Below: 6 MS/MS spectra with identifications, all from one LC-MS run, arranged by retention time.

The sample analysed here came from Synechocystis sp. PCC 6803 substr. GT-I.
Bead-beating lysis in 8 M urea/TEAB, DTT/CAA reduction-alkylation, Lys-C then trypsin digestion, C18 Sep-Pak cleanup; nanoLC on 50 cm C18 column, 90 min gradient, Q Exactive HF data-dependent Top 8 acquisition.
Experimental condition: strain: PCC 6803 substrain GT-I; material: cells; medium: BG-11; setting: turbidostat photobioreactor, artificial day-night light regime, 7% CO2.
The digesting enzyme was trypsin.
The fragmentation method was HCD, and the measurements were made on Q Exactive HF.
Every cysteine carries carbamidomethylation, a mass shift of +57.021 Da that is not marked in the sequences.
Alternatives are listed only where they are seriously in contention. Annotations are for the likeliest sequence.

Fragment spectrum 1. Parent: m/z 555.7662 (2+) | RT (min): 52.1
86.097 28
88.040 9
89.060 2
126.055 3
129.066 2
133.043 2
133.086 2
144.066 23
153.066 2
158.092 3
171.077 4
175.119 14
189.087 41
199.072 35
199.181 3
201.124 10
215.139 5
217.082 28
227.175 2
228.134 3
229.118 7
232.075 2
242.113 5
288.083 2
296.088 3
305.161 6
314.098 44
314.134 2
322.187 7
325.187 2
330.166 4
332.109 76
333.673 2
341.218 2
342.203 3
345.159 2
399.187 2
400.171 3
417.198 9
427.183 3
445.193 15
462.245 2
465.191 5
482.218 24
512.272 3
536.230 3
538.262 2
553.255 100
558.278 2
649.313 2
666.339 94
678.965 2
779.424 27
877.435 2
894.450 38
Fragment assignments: y1 +R 175.119 | y2 +F 322.187 | y3 +C 482.218 | y4 +A 553.255 | y5 +L 666.339 | y5²⁺ 333.673 | y6 +L 779.424 | y7 +D 894.450 | b2 +DT 217.082 | b3 +D 332.109 | b4 +L 445.193 | b5 +L 558.278 | y1-NH3 158.092 | y2-NH3 305.161 | y3-NH3 465.191 | y4-NH3 536.230 | y5-NH3 649.313 | b2-H2O 199.072 | b3-H2O 314.098 | b4-H2O 427.183 | a1 88.040 | a2 189.087 | a4 417.198 | internal LL-CO 199.181 | internal DL-CO 201.124 | internal LL 227.175 | internal DL 229.118 | internal AC 232.075 | internal TDL 330.166 | internal DLL 342.203 | internal LAC 345.159 | immonium L/I 86.097 | immonium C(cam) 133.043
Top hit: DTDLLACFR
Match confidence: 0.99
Calculated monoisotopic mass: 1109.5175 Da
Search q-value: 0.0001
Protein match: Ribulose bisphosphate carboxylase large chain (cbbL, P54205)
Location: 28-36

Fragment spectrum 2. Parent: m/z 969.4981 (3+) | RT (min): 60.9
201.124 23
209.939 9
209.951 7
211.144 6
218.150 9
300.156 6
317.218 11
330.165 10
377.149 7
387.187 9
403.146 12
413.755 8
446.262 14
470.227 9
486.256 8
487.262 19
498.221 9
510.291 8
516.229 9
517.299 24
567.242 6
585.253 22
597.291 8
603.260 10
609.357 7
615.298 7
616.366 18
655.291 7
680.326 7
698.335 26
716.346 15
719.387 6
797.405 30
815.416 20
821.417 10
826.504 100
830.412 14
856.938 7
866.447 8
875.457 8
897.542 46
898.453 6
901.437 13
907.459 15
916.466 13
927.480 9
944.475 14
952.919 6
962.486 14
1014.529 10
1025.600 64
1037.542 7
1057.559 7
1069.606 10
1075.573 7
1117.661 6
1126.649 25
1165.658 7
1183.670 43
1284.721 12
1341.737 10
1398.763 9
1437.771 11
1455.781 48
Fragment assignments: y2 +AK 218.150 | y3 +V 317.218 | y4 +E 446.262 | y5 +A 517.299 | y6 +V 616.366 | y8 +PI 826.504 | y8²⁺ 413.755 | y9 +A 897.542 | y11 +GA 1025.600 | y12 +T 1126.649 | y13 +G 1183.670 | y14 +T 1284.721 | y15 +G 1341.737 | y16 +G 1398.763 | y17 +G 1455.781 | y21²⁺ 916.466 | b2 +SL 201.124 | b3 +E 330.165 | b4 +G 387.187 | b6 +TD 603.260 | b7 +L 716.346 | b8 +V 815.416 | b9 +F 962.486 | b10 +I 1075.573 | y13-H2O 1165.658 | y17-H2O 1437.771 | y17-H2O²⁺ 719.387 | y19-H2O²⁺ 821.417 | y20-H2O²⁺ 856.938 | y21-H2O²⁺ 907.459 | y23-H2O²⁺ 1037.542 | b5-H2O 470.227 | b6-H2O 585.253 | b7-H2O 698.335 | b8-H2O 797.405 | b9-H2O 944.475 | b10-H2O 1057.559 | internal PI 211.144 | internal LEG 300.156 | internal TAGM(ox) 377.149 | internal EGTD 403.146 | internal PIVAE 510.291 | internal PIVAEV 609.357
Top hit: SLEGTDLVFITAGM(ox)GGGTGTGAAPIVAEVAK
Match confidence: 0.99
Calculated monoisotopic mass: 2905.4743 Da
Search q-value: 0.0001
Protein match: Cell division protein FtsZ (ftsZ, P73456)
Location: 147-177

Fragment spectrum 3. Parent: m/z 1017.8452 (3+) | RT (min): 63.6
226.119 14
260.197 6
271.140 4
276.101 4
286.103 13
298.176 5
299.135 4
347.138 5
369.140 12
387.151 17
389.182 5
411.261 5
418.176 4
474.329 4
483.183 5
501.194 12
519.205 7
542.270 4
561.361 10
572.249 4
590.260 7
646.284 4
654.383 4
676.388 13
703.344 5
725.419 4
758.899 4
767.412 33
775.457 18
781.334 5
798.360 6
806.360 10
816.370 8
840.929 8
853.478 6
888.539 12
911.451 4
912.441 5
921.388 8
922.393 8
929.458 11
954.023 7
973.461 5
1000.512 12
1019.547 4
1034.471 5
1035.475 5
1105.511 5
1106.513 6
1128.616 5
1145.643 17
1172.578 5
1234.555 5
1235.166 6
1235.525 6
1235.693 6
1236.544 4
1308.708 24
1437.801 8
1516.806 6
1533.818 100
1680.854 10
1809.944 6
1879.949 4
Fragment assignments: y2 +LK 260.197 | y4 +TL 474.329 | y5 +S 561.361 | y6 +D 676.388 | y7 +V 775.457 | y8 +I 888.539 | y10 +QE 1145.643 | y11 +Y 1308.708 | y13 +PQ 1533.818 | y13²⁺ 767.412 | y14 +M(ox) 1680.854 | y14²⁺ 840.929 | y16 +AQ 1879.949 | b5 519.205 | b8 +PSL 816.370 | b9 +I 929.458 | b12 +TAA 1172.578 | y10-NH3 1128.616 | y13-NH3²⁺ 758.899 | b3-H2O 286.103 | b4-H2O 387.151 | b5-H2O 501.194 | b8-H2O 798.360 | b9-H2O 911.451 | internal PQ 226.119 | internal AAQ 271.140 | internal QM(ox) 276.101 | internal PSL 298.176 | internal NPS 299.135 | internal AQM(ox) 347.138 | internal PQY 389.182 | internal PSLI 411.261 | internal AAQM(ox) 418.176 | internal PQYQE 646.284
Top hit: DSTTNPSLITAAAQM(ox)PQYQEIVDSTLLK
Match confidence: 0.99
Calculated monoisotopic mass: 3050.5118 Da
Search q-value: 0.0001
Protein match: Transaldolase (tal, P72797)
Location: 32-59
Looks chimeric with: GFGFVEMSSDKEEDAAIEALDGAEWMGR (3+, m/z 1016.45): y7 806.360 | y8 921.388 | y9 1034.471 | y10 1105.511 | y11 1234.555

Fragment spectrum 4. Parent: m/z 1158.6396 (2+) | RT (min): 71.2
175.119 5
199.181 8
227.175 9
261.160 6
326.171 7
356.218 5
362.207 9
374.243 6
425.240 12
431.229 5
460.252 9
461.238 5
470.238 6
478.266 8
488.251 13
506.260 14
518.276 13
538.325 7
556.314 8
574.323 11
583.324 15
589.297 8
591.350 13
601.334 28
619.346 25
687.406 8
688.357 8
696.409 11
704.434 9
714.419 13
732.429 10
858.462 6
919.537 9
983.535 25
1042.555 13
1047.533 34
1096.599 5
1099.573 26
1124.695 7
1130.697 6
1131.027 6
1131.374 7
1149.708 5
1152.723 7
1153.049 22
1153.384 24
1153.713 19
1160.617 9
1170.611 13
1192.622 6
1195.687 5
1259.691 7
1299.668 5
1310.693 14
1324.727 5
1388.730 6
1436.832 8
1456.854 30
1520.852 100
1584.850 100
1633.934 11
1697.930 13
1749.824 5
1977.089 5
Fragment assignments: y1 +R 175.119 | y4 +PVM(ox) 518.276 | y9 1047.533 | y10 +I 1160.617 | y11 +V 1259.691 | y12 +E 1388.730 | b5 506.260 | b6 +L 619.346 | b7 +L 732.429 | y9-CH4SO 983.535 | y11-CH4SO 1195.687 | y12-CH4SO 1324.727 | y14-CH4SO 1520.852 | y15-CH4SO 1633.934 | b5-H2O 488.251 | b6-H2O 601.334 | b7-H2O 714.419 | a5 478.266 | a6 591.350 | a7 704.434 | internal PVE 326.171 | internal TFL 362.207 | internal FLL 374.243 | internal PVEV 425.240 | internal PVEVI 538.325
Top hit: LGSTFLLPVEVIPM(ox)ALTPVM(ox)R
Match confidence: 0.99
Calculated monoisotopic mass: 2315.2633 Da
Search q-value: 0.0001
Protein match: Ribose-5-phosphate isomerase A (rpiA, Q55766)
Location: 134-154

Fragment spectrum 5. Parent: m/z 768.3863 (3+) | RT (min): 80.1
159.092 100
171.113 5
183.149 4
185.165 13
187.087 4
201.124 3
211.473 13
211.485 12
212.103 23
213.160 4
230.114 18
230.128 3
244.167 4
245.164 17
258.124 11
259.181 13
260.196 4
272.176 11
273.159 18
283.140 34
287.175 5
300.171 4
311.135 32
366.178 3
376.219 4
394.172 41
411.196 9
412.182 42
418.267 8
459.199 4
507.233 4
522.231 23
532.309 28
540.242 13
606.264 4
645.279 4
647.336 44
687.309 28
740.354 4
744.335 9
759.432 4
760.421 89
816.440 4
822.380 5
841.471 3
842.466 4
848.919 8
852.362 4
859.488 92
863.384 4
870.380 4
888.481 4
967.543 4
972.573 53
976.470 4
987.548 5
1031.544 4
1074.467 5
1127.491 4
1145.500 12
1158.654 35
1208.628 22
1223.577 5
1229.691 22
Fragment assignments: y2 +LK 260.196 | y4 +GT 418.267 | y5 +N 532.309 | y6 +D 647.336 | y7 +L 760.421 | y8 +V 859.488 | y9 +L 972.573 | y10 +W 1158.654 | y11 +A 1229.691 | b4 311.135 | b5 +T 412.182 | b6 +Q 540.242 | b7 +F 687.309 | b8 +G 744.335 | b11 +SGW 1074.467 | b12 +A 1145.500 | y4-NH3²⁺ 201.124 | y8-H2O 841.471 | y8-NH3 842.466 | b5-H2O 394.172 | b6-H2O 522.231 | b10-H2O 870.380 | b12-H2O 1127.491 | a3 212.103 | a4 283.140 | internal LV-CO 185.165 | internal LV 213.160 | internal TQ 230.114 | internal WA-CO 230.128 | internal WA 258.124 | internal WL-CO 272.176 | internal WL 300.171 | immonium W 159.092
Top hit: (pyro)-QAGATQFGSGWAWLVLDNGTLK
Match confidence: 0.99
Calculated monoisotopic mass: 2302.1382 Da
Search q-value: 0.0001
Protein match: Superoxide dismutase [Fe] (sodB, P77968)
Location: 118-139

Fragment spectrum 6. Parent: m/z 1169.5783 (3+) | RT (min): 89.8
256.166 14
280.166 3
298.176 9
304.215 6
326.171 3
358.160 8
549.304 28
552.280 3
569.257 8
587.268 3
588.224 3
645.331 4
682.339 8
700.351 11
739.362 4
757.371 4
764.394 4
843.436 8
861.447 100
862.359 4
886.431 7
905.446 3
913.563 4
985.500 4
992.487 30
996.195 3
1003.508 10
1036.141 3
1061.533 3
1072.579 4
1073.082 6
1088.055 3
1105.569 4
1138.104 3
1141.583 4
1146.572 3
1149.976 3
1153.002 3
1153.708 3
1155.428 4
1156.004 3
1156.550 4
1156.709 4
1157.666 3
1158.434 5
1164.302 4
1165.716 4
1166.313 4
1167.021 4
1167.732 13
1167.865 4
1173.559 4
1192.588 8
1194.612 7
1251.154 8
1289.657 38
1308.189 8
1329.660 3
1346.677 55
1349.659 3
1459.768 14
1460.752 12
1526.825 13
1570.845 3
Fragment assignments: y5 549.304 | y8 +GGT 764.394 | y9 +P 861.447 | y10 +M 992.487 | y11 +L 1105.569 | y13 +PS 1289.657 | y13²⁺ 645.331 | y14 +G 1346.677 | y15 +L 1459.768 | b3 +DLE 358.160 | b6 +ATG 587.268 | b7 +L 700.351 | b8 +G 757.371 | b10 +FV 1003.508 | y9-H2O 843.436 | b6-H2O 569.257 | b7-H2O 682.339 | b8-H2O 739.362 | b9-H2O 886.431 | b10-H2O 985.500 | b12-H2O 1173.559 | b14-H2O 1329.660 | internal PSL-H2O 280.166 | internal PSL 298.176
Top hit: DLEATGLGFVGMGVSGGEEGALLGPSLMPGGTPAAYK
Match confidence: 0.90
Calculated monoisotopic mass: 3505.7109 Da
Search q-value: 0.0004
Protein match: 6-phosphogluconate dehydrogenase, decarboxylating (gnd, P52208)
Location: 122-158